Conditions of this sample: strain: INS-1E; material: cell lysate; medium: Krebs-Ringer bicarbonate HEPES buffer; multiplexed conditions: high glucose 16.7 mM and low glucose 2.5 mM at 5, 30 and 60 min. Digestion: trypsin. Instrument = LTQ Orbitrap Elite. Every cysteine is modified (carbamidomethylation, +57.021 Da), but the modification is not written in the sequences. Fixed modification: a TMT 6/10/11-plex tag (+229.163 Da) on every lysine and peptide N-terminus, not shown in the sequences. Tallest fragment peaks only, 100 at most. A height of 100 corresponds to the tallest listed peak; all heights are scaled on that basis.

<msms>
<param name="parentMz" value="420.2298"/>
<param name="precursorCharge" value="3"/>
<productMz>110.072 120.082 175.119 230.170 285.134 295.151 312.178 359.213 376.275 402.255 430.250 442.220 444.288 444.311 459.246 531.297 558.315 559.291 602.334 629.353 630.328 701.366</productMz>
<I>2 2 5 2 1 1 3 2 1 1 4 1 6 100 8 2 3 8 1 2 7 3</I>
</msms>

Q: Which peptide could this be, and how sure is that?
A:
- EAEAAVFHR (confidence 0.99)

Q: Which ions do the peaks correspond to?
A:
- 175.119: y1
- 312.178: y2
- 459.246: y3
- 558.315: y4
- 629.353: y5
- 359.213: b1
- 430.250: b2
- 559.291: b3
- 630.328: b4
- 701.366: b5
- 295.151: y2-NH3
- 442.220: y3-NH3
- 402.255: a2
- 531.297: a3
- 602.334: a4
- 110.072: Imm-H
- 120.082: Imm-F
- 230.170: tag ion